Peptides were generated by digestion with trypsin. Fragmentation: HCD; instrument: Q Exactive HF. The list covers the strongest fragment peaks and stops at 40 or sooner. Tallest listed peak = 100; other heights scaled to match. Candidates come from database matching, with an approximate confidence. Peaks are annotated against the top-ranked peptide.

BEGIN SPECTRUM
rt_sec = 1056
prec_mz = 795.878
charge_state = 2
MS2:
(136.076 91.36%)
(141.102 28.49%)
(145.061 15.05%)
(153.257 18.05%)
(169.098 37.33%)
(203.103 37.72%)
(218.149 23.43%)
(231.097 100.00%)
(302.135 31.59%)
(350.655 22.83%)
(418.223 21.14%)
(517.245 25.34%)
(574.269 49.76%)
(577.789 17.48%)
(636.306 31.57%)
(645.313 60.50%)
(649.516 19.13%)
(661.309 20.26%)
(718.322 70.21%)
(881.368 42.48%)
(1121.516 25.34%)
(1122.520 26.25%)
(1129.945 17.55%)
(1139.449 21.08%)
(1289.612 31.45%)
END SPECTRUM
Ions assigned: 218.149 (y2 +AK) | 418.223 (y4 +AE) | 1121.516 (y11) | 1289.612 (y13 +PA) | 645.313 (y13++) | 231.097 (b2 +TE) | 302.135 (b3 +A) | 636.306 (y13-H2O++) | 203.103 (a2) | 141.102 (internal AP-CO) | 169.098 (internal AP) | 1122.520 (y11 13C)
Best match: TEAPATETTEAAAEAK [0.85]
Theoretical neutral mass: 1589.7421 Da
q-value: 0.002
Precursor neutral mass: 1589.741 Da
Specificity: one end was not made by the enzyme
Residues the ladder does not order: T1-E2, P4-A5, T6-A12, A13-E14, A15-K16